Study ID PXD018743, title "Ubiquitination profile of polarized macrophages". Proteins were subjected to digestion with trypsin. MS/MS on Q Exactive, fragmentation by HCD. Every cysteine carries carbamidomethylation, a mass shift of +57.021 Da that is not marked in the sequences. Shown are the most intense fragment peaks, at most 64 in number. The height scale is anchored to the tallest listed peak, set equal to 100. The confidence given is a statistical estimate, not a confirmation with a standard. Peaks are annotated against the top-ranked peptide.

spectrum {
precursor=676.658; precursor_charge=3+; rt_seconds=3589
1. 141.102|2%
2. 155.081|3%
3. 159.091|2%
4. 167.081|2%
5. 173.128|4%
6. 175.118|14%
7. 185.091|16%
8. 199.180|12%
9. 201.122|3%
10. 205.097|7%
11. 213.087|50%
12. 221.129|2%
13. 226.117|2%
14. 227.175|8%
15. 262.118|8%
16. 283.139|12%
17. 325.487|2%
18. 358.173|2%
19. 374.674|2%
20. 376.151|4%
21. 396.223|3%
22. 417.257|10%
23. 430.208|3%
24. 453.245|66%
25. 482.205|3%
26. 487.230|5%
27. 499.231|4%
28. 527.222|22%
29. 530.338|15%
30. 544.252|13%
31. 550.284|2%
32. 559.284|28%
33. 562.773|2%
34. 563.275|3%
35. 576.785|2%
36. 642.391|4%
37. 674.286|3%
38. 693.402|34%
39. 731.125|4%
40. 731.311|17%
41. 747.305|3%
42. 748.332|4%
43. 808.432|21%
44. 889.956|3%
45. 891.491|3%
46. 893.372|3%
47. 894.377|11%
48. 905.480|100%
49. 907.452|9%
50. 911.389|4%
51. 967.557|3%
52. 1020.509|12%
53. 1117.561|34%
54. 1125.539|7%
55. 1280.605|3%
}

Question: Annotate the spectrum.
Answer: 175.118 = y1 | 417.257 = y2 | 530.338 = y3 | 693.402 = y4 | 808.432 = y5 | 905.480 = y6 | 453.245 = y6(2+) | 1020.509 = y7 | 1117.561 = y8 | 559.284 = y8(2+) | 205.097 = b2 | 262.118 = b3 | 430.208 = b5 | 544.252 = b6 | 748.332 = b8 | 550.284 = y8-H2O(2+) | 527.222 = b6-NH3 | 674.286 = b7-NH3 | 731.311 = b8-NH3 | 894.377 = b9-NH3 | 155.081 = int GP | 185.091 = int PD-CO | 213.087 = int PD | 226.117 = int GPA | 283.139 = int PAN | 376.151 = int YPD | 482.205 = int NFGY | 487.230 = int PANFG

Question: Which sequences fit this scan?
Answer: FGGPANFGYPDPDYLK[GG]R, probability 0.99

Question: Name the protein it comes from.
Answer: E3 ubiquitin-protein ligase DTX3L (Dtx3l, Q3UIR3), residues 721 to 737.

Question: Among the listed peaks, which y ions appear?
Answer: y1, y2, y3, y4, y5, y6, y7 and y8.